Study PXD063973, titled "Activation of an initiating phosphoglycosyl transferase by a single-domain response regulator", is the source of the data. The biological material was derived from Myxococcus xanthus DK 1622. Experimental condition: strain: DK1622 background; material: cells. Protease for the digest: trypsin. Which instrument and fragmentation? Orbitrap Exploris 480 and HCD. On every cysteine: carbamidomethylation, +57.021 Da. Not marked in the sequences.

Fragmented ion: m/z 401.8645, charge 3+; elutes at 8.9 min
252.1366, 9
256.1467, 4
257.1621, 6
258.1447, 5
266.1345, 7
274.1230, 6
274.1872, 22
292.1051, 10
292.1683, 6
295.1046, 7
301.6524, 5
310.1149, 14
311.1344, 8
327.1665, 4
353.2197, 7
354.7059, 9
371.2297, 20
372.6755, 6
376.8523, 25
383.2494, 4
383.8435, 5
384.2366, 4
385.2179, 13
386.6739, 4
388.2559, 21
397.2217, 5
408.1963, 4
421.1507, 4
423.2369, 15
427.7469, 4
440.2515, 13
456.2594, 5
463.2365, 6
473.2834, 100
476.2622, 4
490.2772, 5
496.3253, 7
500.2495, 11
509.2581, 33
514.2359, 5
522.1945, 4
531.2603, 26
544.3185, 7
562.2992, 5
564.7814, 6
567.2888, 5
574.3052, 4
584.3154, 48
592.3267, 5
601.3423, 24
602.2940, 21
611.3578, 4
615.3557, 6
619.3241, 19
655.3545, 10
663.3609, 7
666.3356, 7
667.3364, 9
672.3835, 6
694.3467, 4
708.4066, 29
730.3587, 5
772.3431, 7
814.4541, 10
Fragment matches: 496.3253 y4; 611.3578 y5 +D; 708.4066 y6 +P; 354.7059 y6++; 423.2369 y7++ +H; 509.2581 y9++ +GD; 500.2495 y9-H2O++; 564.7814 y10-H2O++
Potential peptides:
1. GEGDHPDIHVK - almost certain, 98%
Mass error: +3.0 ppm; Matched intensity: 16%; Cleavages seen: 5 of 10; Taxon: Myxococcus xanthus
Probably co-isolated: KELCAQAQVR, charge 3, m/z 401.55; its peaks: 258.1447 b2; 274.1872 y2; 371.2297 b3; 473.2834 y4; 531.2603 b4; 601.3423 y5; 602.2940 b5; 672.3835 y6; 730.3587 b6